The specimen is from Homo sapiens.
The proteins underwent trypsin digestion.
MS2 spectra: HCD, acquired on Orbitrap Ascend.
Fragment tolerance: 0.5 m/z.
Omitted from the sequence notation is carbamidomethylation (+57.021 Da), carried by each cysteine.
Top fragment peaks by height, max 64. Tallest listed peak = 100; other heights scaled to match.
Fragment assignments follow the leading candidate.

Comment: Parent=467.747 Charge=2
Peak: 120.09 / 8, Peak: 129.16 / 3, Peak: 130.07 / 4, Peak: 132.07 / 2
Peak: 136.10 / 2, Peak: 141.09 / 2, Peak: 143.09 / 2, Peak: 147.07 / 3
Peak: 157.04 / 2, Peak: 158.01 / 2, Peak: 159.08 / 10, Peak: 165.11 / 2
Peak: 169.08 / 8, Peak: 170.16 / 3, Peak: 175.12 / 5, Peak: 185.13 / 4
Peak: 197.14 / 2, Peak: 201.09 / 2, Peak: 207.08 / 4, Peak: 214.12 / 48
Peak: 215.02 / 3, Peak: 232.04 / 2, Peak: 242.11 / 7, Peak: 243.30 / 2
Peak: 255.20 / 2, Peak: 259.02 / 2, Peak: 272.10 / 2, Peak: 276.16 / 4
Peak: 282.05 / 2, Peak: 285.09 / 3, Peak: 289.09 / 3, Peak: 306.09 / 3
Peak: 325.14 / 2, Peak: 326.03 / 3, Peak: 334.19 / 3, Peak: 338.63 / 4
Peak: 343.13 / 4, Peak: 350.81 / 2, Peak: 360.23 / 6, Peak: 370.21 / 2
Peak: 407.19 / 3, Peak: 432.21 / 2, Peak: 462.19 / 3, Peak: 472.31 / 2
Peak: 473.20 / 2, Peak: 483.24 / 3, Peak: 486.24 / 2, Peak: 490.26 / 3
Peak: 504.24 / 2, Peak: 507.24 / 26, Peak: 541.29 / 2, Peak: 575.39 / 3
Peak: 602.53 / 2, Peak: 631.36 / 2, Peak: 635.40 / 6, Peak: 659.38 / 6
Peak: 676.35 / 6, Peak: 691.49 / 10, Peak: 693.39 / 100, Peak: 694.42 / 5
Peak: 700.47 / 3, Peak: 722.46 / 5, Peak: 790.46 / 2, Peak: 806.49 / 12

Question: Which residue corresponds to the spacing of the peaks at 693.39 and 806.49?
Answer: The peaks are 113.10 apart, matching leucine or isoleucine (L/I) with residue mass 113.08.

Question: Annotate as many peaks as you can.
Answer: 175.12 -> y1 +R | 276.16 -> y2 +T | 693.39 -> y5 +TCR | 806.49 -> y6 +I | 242.11 -> b2 +QI | 343.13 -> b3 +T | 659.38 -> b5 +CR | 676.35 -> y5-NH3 | 325.14 -> b3-H2O | 486.24 -> b4-NH3 | 214.12 -> a2 | 631.36 -> a5 | 694.42 -> y5 13C

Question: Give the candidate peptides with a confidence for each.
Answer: QITCRTR
Confidence in the match: confident

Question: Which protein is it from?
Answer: Ubiquitin carboxyl-terminal hydrolase 30 (USP30, Q70CQ3), residues 202 to 208.